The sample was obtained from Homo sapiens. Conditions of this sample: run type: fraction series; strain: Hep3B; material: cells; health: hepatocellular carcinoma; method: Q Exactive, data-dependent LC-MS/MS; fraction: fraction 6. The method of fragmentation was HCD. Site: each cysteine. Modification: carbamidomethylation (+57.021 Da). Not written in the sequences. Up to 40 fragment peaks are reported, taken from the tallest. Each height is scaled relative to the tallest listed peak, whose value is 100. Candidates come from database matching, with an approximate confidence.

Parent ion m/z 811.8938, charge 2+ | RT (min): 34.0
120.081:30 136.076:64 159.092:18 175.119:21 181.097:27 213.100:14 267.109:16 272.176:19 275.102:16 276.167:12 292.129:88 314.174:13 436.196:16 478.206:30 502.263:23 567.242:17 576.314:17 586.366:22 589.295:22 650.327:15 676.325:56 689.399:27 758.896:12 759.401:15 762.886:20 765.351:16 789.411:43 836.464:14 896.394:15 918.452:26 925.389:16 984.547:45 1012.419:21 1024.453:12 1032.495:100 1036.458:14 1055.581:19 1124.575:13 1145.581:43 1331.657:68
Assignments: y1 +R 175.119; y2 +T 276.167; y4 +PE 502.263; y5 +S 589.295; y6 +S 676.325; y7 +L 789.411; y8 +E 918.452; y9 +N 1032.495; y10 +I 1145.581; y11 +W 1331.657; b2 +YQ 292.129; b3 +W 478.206; b2-NH3 275.102; immonium Y 136.076; immonium W 159.092
Best hit: YQWINELSSPETR
Match confidence: 99%
Modifications: none | Molecular formula: C72H107N19O24 | Calculated mass: 1621.7736 Da | From protein: CCR4-NOT transcription complex subunit 9 (CNOT9, Q92600) | Species: Homo sapiens | Order taken from the database: Y1-Q2, P10-E11